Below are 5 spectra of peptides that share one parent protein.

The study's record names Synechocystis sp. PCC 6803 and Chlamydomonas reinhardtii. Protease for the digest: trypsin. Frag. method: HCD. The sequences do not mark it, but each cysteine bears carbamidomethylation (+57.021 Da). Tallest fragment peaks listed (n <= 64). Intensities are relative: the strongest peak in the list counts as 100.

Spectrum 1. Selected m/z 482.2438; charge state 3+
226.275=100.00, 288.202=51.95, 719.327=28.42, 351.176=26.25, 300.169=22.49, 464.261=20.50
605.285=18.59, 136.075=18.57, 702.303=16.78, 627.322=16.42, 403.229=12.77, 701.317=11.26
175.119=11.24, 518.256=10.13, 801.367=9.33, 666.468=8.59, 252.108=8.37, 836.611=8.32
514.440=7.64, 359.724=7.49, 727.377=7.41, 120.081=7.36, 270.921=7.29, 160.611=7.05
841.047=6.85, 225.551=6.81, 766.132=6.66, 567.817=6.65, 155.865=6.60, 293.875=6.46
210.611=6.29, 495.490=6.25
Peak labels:
ion	m/z
y1	175.119
y2	288.202
y3	403.229
y4	518.256
y5	605.285
y6	719.327
b3	351.176
b4	464.261
b5	627.322
y6-H2O	701.317
y6-NH3	702.303
y7-NH3	801.367
internal NH	252.108
Y immonium	136.075
Top hit: VNHIYVNSDDIR, probability 99%

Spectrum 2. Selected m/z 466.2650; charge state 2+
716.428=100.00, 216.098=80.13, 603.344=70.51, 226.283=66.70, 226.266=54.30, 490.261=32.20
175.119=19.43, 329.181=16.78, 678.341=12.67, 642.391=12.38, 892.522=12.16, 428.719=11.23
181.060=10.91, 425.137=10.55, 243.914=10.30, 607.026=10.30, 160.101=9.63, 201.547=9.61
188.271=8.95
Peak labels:
ion	m/z
y1	175.119
y4	490.261
y5	603.344
y6	716.428
b2	216.098
b3	329.181
Top hit: SQLLLSDR, probability 99%

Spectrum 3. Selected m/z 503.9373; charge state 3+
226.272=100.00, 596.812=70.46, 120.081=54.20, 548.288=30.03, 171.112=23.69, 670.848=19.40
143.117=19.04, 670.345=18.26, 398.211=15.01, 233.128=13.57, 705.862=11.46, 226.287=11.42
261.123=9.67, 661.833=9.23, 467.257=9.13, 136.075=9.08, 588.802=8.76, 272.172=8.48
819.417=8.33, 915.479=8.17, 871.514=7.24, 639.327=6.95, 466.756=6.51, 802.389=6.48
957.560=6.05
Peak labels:
ion	m/z
y2	272.172
y6	819.417
y7++	466.756
y8++	548.288
y9++	596.812
y9+++	398.211
y10++	670.345
y11++	705.862
b2	171.112
y5-NH3	639.327
y6-NH3	802.389
y7-NH3	915.479
y10-NH3++	661.833
a2	143.117
internal PY-CO	233.128
internal PY	261.123
F immonium	120.081
Y immonium	136.075
y10++ M+1	670.848
Top hit: VAFPYLYNNRPR, probability 99%

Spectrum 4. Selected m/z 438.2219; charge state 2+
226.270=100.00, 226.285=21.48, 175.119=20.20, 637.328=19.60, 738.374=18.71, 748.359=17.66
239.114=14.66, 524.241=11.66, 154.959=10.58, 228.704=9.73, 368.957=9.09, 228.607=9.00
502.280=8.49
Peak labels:
ion	m/z
y1	175.119
y4	524.241
y5	637.328
y6	738.374
b2	239.114
Top hit: HTLAYDR, probability 99%

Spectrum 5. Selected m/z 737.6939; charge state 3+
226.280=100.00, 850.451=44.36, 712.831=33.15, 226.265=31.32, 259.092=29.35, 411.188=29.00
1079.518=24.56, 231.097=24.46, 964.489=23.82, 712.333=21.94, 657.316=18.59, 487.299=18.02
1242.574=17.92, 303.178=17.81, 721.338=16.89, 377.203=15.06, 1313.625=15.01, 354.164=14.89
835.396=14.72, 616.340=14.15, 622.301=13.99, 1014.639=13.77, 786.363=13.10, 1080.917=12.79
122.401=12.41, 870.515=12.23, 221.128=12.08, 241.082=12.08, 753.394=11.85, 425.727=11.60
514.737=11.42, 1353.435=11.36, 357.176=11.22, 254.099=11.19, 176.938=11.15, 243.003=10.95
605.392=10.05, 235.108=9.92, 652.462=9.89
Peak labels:
ion	m/z
y2	303.178
y4	487.299
y5	616.340
y6	753.394
y6++	377.203
y7	850.451
y7++	425.727
y8	964.489
y9	1079.518
y10	1242.574
y11	1313.625
y11++	657.316
y12++	721.338
y14++	835.396
b2	259.092
y12-H2O++	712.333
y12-NH3++	712.831
b2-H2O	241.082
b3-H2O	354.164
b4-H2O	411.188
a2	231.097
internal AY	235.108
internal VEQ	357.176
Top hit: EELGLVEQAYDNPHEALQR, probability 99%

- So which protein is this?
  MPN domain-containing protein (CHLRE_01g016050v5, A0A2K3E5Q8, Chlamydomonas reinhardtii).